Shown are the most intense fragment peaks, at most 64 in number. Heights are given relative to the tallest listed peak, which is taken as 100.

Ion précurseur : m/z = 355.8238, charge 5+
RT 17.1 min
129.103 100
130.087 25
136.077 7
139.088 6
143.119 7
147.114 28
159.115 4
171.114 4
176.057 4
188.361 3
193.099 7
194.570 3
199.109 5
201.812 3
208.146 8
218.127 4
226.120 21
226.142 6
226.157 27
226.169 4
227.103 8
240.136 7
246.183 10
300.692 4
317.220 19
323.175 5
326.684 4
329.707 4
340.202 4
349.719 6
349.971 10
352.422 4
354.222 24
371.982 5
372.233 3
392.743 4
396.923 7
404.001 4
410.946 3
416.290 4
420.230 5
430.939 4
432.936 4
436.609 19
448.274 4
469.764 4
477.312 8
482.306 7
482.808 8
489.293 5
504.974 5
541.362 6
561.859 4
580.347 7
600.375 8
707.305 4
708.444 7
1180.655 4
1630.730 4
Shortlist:
#1 KNPKPEKPKKPSVAVK - 99%
Molecular formula: C81H143N23O21
Error: -0.2 ppm
Matched intensity: 53%
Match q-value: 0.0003
Protein's organism: Trichoplusia ni
Order not fixed by the main ion series: K1-P3, P5-E6, P8-K10, P11-S12
Peaks accounted for:
129.103 100 y1-H2O
130.087 25 y1-NH3
136.077 7 n/a
139.088 6 n/a
143.119 7 n/a
147.114 28 y1
159.115 4 y3²⁺
171.114 4 n/a
176.057 4 n/a
188.361 3 n/a
193.099 7 n/a
194.570 3 n/a
199.109 5 n/a
201.812 3 n/a
208.146 8 n/a
218.127 4 n/a
226.120 21 b2-NH3
226.142 6 n/a
226.157 27 n/a
226.169 4 n/a
227.103 8 n/a
240.136 7 n/a
246.183 10 y2
300.692 4 y6²⁺
317.220 19 y3
323.175 5 b3-NH3
326.684 4 n/a
329.707 4 n/a
340.202 4 b3
349.719 6 n/a
349.971 10 n/a
352.422 4 prec-NH3⁵⁺
354.222 24 n/a
371.982 5 n/a
372.233 3 n/a
392.743 4 n/a
396.923 7 n/a
404.001 4 n/a
410.946 3 n/a
416.290 4 y4
420.230 5 n/a
430.939 4 n/a
432.936 4 n/a
436.609 19 y12³⁺
448.274 4 n/a
469.764 4 n/a
477.312 8 y9²⁺
482.306 7 n/a
482.808 8 n/a
489.293 5 n/a
504.974 5 n/a
541.362 6 y10²⁺
561.859 4 n/a
580.347 7 internal PKPEK
600.375 8 y6
707.305 4 n/a
708.444 7 internal PEKPKK
1180.655 4 n/a
1630.730 4 n/a

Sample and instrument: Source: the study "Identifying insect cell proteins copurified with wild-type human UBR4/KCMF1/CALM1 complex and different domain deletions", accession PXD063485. Species: Trichoplusia ni. Conditions of this sample: strain: High Five cells; material: purified recombinant human UBR4/KCMF1/CALM1 complex with copurified insect proteins; extract: HisTrap affinity and size-exclusion purification. The sample was digested using trypsin. Instrument = Orbitrap Exploris 480; fragmentation = HCD.